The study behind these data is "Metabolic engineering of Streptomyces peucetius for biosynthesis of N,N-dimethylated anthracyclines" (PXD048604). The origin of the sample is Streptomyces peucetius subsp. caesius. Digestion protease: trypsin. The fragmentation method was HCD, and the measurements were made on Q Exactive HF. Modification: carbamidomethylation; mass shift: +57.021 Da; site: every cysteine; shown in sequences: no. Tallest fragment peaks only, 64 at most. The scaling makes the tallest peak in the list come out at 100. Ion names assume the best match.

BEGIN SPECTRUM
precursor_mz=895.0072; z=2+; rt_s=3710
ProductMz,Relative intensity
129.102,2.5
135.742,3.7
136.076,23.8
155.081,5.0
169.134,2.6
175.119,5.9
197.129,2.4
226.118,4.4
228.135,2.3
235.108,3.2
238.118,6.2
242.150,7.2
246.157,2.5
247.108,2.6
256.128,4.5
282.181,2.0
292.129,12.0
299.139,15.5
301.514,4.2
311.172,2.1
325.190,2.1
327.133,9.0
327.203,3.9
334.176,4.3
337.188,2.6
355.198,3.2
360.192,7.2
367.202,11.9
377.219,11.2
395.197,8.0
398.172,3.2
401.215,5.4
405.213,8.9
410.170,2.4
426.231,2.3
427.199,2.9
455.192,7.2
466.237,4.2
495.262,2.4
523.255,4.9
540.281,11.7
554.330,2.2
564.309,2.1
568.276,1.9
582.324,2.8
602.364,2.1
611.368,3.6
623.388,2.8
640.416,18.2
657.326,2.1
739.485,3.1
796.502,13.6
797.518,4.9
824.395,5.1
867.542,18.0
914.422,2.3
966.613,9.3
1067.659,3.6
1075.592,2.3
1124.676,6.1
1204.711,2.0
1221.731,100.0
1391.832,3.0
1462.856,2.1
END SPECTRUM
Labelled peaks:
  175.119 y1
  246.157 y2
  640.416 y6
  739.485 y7
  796.502 y8
  867.542 y9
  966.613 y10
  1067.659 y11
  1124.676 y12
  1221.731 y13
  611.368 y13²⁺
  1391.832 y15
  1462.856 y16
  327.133 b2
  398.172 b3
  455.192 b4
  568.276 b5
  623.388 y6-NH3
  554.330 y12-NH3²⁺
  1204.711 y13-NH3
  602.364 y13-H2O²⁺
  299.139 a2
  427.199 a4
  540.281 a5
  155.081 int PG
  169.134 int VP-CO
  197.129 int VP
  228.135 int VAG
  235.108 int YA
  238.118 int PGT-H2O
  242.150 int AGL
  256.128 int PGT
  282.181 int PAL
  292.129 int YAG
  327.203 int VAGV
  355.198 int PGTV
  405.213 int YAGL
  136.076 immonium Y
Assignment: YYAGLPGTVAGVPALIAR 99%
Molecular formula: C84H133N21O22
Precursor error: +3.6 ppm
Share of listed intensity explained: 75%
Bonds covered: 13 of 17
Source protein: Aminomethyltransferase (gcvT, A0ABY6IFS1)
Species: Streptomyces peucetius
Residues whose order the peaks leave open: P13-I16